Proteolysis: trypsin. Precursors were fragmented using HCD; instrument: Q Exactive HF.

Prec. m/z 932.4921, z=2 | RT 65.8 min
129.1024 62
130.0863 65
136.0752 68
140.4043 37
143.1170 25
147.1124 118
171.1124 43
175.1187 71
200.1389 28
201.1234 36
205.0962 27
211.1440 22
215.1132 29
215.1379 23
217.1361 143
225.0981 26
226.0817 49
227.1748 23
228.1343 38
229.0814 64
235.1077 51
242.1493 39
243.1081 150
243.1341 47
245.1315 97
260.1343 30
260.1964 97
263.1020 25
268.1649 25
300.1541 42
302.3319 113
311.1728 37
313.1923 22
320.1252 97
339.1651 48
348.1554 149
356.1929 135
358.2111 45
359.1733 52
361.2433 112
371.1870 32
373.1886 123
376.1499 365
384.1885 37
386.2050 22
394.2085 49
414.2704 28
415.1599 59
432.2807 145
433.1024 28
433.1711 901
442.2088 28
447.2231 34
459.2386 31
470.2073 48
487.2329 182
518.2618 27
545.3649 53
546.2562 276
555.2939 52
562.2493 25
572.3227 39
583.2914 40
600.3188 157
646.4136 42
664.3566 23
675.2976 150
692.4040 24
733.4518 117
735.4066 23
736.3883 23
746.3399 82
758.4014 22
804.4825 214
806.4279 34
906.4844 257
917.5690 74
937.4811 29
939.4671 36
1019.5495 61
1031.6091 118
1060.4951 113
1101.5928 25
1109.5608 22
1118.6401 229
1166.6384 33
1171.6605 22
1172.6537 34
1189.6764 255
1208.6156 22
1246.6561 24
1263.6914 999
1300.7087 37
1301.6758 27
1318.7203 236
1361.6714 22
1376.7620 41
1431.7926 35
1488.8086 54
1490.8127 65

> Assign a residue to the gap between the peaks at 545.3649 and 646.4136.
The interval measures 101.0487 and matches threonine (T), residue mass 101.0477.

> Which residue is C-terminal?
K, lysine.

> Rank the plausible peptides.
[Acetyl]-ADFGLEASNIASTIATLK (very high)

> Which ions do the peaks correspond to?
147.1124 → y1
260.1964 → y2
361.2433 → y3
432.2807 → y4
545.3649 → y5
646.4136 → y6
733.4518 → y7
804.4825 → y8
917.5690 → y9
1031.6091 → y10
1118.6401 → y11
1189.6764 → y12
1318.7203 → y13
1431.7926 → y14
229.0814 → b2
376.1499 → b3
433.1711 → b4
546.2562 → b5
675.2976 → b6
746.3399 → b7
1060.4951 → b10
129.1024 → y1-H2O
130.0863 → y1-NH3
414.2704 → y4-H2O
1171.6605 → y12-H2O
1172.6537 → y12-NH3
1300.7087 → y13-H2O
415.1599 → b4-H2O
348.1554 → a3
518.2618 → a5
143.1170 → GL-CO internal
171.1124 → GL internal
200.1389 → NI-CO internal
205.0962 → FG internal
215.1379 → TI internal
228.1343 → NI internal
235.1077 → DF-CO internal
243.1341 → LE internal
263.1020 → DF internal
300.1541 → GLE internal
320.1252 → DFG internal
386.2050 → ASNI internal
447.2231 → FGLE internal